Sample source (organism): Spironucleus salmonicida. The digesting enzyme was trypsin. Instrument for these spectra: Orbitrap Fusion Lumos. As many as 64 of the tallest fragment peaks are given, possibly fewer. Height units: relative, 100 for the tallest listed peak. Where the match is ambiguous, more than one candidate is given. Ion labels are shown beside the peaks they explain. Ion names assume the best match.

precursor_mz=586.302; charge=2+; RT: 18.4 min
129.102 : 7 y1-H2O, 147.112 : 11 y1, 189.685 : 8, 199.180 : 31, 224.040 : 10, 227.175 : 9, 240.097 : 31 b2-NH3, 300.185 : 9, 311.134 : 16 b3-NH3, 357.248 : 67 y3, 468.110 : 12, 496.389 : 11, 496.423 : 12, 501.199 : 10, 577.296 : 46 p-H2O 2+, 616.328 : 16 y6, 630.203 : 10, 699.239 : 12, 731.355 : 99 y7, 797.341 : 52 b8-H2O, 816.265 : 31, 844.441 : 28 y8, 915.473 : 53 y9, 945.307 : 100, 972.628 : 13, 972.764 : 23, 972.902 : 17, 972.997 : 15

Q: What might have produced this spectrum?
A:
- QQAIDSGDPIK, 0.99